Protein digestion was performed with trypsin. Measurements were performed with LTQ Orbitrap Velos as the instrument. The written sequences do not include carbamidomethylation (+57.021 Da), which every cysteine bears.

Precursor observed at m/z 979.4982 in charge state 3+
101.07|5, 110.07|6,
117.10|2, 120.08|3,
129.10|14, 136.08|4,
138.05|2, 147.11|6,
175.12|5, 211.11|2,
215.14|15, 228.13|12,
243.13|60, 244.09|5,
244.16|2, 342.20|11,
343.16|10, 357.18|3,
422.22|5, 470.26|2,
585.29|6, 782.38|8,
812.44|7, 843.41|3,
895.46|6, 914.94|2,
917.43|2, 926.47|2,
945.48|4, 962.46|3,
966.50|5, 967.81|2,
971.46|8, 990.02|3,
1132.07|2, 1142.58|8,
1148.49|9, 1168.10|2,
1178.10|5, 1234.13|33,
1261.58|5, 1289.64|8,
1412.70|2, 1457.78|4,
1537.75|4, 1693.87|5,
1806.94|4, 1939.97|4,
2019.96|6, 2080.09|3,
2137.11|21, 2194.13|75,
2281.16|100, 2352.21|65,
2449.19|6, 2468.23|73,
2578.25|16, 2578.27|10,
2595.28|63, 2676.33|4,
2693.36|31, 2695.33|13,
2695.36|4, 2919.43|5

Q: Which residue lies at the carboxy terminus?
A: Lysine, written K.

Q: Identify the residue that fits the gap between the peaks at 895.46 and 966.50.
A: They sit 71.04 apart, and that matches alanine (A) (residue mass 71.04).

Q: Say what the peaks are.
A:
  147.11 y1
  422.22 y4
  782.38 y8
  895.46 y9
  966.50 y10
  1537.75 y16
  1693.87 y17
  1806.94 y18
  990.02 y20^2
  2080.09 y21
  2137.11 y22
  2194.13 y23
  2281.16 y24
  2352.21 y25
  1234.13 y26^2
  2595.28 y27
  243.13 b2
  342.20 b3
  470.26 b4
  585.29 b5
  129.10 y1-18
  1132.07 y24-18^2
  1168.10 y25-17^2
  2449.19 y26-18
  2578.25 y27-17
  1289.64 y27-17^2
  2676.33 y28-18
  215.14 a2
  228.13 internal-VQ
  244.09 internal-QD
  343.16 internal-VQD
  357.18 internal-EVQ
  101.07 imm. Q

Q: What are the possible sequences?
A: IEVQDASGGTTALRPSASTQALSSSVSTSK 0.99